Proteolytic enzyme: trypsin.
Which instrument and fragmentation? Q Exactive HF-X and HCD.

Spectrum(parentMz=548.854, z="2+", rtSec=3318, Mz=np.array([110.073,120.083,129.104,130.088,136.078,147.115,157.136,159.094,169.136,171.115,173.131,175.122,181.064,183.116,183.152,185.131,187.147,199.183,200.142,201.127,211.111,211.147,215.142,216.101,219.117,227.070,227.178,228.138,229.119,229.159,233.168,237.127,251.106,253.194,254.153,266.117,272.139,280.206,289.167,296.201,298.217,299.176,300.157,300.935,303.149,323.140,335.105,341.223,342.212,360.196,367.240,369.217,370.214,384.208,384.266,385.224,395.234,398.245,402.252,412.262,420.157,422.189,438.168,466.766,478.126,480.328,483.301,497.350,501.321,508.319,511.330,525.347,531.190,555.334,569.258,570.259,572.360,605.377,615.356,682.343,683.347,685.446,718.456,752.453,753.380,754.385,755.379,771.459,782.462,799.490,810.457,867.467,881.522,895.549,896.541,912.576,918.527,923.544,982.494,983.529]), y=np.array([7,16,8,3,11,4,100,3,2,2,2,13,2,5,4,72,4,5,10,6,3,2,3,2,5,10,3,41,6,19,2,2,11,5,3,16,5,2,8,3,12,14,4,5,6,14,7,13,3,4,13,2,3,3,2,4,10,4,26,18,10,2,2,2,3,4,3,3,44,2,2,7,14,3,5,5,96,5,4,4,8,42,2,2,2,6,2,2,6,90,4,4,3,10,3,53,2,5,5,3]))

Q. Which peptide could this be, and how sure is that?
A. AIINLAVLNR
ID confidence: high

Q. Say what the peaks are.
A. 157.136 is a2 | 171.115 is internal-AV | 175.122 is y1 | 185.131 is b2 | 199.183 is internal-II-CO | 200.142 is internal-IN-CO | 227.178 is internal-II | 228.138 is internal-IN | 272.139 is y2-NH3 | 280.206 is b3-H2O | 289.167 is y2 | 298.217 is b3 | 299.176 is internal-NLA | 341.223 is internal-IIN | 384.266 is a4 | 385.224 is y3-NH3 | 395.234 is b4-NH3 | 398.245 is internal-NLAV | 402.252 is y3 | 412.262 is b4 | 497.350 is a5 | 501.321 is y4 | 508.319 is b5-NH3 | 525.347 is b5 | 555.334 is y5-NH3 | 572.360 is y5 | 685.446 is y6 | 782.462 is y7-NH3 | 799.490 is y7 | 895.549 is y8-NH3 | 912.576 is y8

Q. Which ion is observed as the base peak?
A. The peak at m/z 157.136 belongs to a2, i.e. the first 2 residues (AI), charge 1+, minus CO.

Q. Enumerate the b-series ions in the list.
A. b2, b3, b4 and b5.

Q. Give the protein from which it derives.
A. Putative NADH-dependent FMN reductase (BTBSAS_90108, A0A2X0RRS1, Brochothrix thermosphacta), residues 151 to 160; number of other genes with the same peptide: 1.